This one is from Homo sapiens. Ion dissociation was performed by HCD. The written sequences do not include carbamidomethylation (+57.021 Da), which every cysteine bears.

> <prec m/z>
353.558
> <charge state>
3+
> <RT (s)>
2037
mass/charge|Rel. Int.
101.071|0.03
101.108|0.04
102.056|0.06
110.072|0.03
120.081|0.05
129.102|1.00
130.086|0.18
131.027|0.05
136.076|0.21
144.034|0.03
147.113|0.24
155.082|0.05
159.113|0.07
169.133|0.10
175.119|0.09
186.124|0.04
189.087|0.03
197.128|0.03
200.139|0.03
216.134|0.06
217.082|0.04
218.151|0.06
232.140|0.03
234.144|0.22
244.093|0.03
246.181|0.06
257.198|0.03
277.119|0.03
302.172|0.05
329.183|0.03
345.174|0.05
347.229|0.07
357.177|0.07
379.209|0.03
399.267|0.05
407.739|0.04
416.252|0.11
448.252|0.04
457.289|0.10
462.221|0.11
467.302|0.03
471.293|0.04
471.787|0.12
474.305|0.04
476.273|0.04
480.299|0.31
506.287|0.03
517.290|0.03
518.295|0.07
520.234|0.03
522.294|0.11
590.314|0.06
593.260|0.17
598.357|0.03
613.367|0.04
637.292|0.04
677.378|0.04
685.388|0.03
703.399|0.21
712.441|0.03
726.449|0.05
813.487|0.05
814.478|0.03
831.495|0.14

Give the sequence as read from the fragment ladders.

The precursor, m/z 353.558 with charge state 3+, has neutral mass 1057.652 Da.

Take water plus a proton (19.018) as the start and read the y series from the C-terminus:
y1 147.113: +128.095 = K
y2 234.144: +87.031 = S
y3 347.229: +113.085 = L/I
y4 476.273: +129.044 = E
y5 590.314: +114.041 = N
y6 703.399: +113.085 = L/I
y7 831.495: +128.096 = K
MH+ minus the last y ion: 227.16 = a gap that fits K + V (order open)

The steps fix (227.16 Da)KLNELSK, where a mass stands for residues that they leave open. L stands for leucine or isoleucine, which have the same mass.

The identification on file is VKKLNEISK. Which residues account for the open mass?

227.16 Da is VK, whose residues add up to 227.163.
The peptide's calculated mass is 1057.650 Da.

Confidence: 0.99
Assignments: immonium K = 101.108 | immonium E = 102.056 | y1-H2O = 129.102 | y1-NH3 = 130.086 | y1 = 147.113 | y2-H2O = 216.134 | y2 = 234.144 | y3 = 347.229 | internal-LNE = 357.177 | y7-NH3++ = 407.739 | y7++ = 416.252 | y8-H2O++ = 471.293 | y8-NH3++ = 471.787 | y4 = 476.273 | y8++ = 480.299 | y5 = 590.314 | y6-H2O = 685.388 | y6 = 703.399 | b6 = 712.441 | y7-H2O = 813.487 | y7 = 831.495